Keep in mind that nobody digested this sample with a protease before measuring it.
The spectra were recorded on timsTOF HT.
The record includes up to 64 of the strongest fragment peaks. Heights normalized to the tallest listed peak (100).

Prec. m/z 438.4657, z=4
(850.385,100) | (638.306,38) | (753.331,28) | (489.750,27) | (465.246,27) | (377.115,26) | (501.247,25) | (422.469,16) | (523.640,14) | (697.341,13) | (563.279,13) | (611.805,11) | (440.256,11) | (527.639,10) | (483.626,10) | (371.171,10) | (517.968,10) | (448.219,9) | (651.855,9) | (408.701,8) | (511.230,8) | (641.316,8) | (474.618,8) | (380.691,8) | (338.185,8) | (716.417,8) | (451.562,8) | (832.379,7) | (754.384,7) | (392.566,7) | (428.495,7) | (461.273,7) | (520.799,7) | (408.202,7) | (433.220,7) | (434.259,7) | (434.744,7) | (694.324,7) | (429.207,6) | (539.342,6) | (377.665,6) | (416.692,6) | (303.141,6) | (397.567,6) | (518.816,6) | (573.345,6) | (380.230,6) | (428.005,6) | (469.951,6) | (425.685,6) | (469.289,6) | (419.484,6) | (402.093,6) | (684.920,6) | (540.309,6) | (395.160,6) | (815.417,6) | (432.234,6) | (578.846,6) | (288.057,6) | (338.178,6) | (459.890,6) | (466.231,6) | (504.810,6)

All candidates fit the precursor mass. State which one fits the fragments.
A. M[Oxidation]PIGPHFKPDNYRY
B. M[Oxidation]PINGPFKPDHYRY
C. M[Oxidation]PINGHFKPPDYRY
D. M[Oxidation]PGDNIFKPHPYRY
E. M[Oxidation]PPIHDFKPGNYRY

B fits best.

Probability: 0.99
Peak labels: [(338.185, "y2 +RY"), (501.247, "y3 +Y"), (638.306, "y4 +H"), (753.331, "y5 +D"), (850.385, "y6 +P"), (489.750, "y7++ +K"), (563.279, "y8++ +F"), (611.805, "y9++ +P"), (408.202, "y9+++"), (697.341, "y11++ +NG"), (832.379, "y6-H2O"), (416.692, "y6-H2O++"), (465.246, "b5-CH4SO"), (511.230, "b5-H2O"), (422.469, "parent-CH4SO++++")]